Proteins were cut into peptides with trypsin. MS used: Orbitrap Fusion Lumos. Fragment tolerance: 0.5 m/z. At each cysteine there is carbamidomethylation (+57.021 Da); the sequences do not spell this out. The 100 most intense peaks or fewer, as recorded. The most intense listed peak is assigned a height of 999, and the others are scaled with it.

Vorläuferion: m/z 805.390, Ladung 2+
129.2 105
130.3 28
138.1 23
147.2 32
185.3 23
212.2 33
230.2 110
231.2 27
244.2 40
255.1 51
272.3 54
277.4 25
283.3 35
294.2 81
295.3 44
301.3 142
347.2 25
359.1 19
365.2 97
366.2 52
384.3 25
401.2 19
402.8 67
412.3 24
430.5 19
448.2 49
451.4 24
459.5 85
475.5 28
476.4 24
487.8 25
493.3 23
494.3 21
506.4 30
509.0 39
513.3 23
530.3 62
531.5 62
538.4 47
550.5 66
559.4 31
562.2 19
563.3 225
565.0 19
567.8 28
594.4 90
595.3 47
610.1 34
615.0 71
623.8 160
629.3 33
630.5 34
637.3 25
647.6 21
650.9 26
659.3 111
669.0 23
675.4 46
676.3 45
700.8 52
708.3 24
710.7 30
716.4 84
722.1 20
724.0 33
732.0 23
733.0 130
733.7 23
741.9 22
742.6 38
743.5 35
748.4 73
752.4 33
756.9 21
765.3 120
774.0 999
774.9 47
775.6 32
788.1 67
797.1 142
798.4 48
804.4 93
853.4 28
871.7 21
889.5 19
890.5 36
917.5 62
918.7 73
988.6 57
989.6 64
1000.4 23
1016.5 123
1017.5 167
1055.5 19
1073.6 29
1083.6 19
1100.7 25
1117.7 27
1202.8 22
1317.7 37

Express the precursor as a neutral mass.
1608.765 Da. Working: subtract the proton mass 1.00728 from the m/z, then multiply by 2.

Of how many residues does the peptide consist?
Its length is 13 residues.

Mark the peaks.
147.2 [y1 +K], 294.2 [y2 +M[Oxidation]], 365.2 [y3 +A], 493.3 [y4 +Q], 594.4 [y5 +T], 272.3 [b2 +DR], 538.4 [b4 +HE], 1016.5 [b8], 623.8 [b10++ +TQ], 129.2 [y1-H2O], 1055.5 [y9-NH3], 255.1 [b2-NH3], 244.2 [a2], 459.5 [b7++ or y8-H2O++], 595.3 [y5 isotope]

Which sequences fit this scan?
DRHEHELVTQAM[Oxidation]K
Probability correct: 99%

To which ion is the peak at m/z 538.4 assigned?
The peak at m/z 538.4 belongs to b4, i.e. the first 4 residues (DRHE), charge 1+.

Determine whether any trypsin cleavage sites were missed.
It contains 1, located after R2.

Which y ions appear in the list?
y1, y2, y3, y4 and y5.

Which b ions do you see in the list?
b2, b4, b8 and b10.